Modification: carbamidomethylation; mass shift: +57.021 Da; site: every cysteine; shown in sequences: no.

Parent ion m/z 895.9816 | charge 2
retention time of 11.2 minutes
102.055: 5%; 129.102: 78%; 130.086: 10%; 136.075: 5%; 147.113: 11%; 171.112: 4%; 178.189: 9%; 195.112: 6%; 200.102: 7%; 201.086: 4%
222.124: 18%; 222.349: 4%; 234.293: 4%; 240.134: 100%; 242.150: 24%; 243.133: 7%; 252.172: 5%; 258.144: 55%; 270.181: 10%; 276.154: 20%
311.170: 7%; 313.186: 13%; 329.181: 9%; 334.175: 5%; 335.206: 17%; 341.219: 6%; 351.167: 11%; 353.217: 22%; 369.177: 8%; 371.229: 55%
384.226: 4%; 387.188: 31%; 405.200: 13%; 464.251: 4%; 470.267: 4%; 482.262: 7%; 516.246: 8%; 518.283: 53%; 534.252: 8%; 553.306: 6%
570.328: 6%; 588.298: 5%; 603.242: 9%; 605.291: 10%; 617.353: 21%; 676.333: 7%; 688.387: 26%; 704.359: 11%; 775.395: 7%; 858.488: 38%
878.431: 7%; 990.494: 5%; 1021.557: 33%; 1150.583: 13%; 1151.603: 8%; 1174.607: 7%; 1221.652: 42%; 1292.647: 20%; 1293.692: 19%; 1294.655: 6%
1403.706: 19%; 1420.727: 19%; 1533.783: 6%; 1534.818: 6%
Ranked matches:
- EKIQAAEYGLAVLEEK (high)
Modified residues: none
Formula: C80H131N19O27
Mass error: +1.4 ppm
Bond coverage: 13 of 15
Measured neutral mass: 1789.949 Da
Interpreted peaks:
102.055,a1
129.102,y1-H2O
130.086,y1-NH3
136.075,imm Y
147.113,y1
171.112,internal-GL
200.102,internal-QA
201.086,internal-AE
240.134,b2-H2O
242.150,internal-IQ
243.133,internal-LE
258.144,b2
276.154,y2
313.186,internal-IQA
334.175,internal-YGL
341.219,internal-GLAV
353.217,b3-H2O
371.229,b3
384.226,internal-IQAA
387.188,y3-H2O
405.200,y3
482.262,b4-NH3
518.283,y4
553.306,b5-NH3
570.328,b5
617.353,y5
688.387,y6
858.488,y8
990.494,b9
1021.557,y9
1150.583,y10
1174.607,b11
1221.652,y11
1403.706,y13-NH3
1420.727,y13

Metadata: Conditions of this sample: material: cells. Proteolysis: trypsin. The instrument was Orbitrap Fusion Lumos.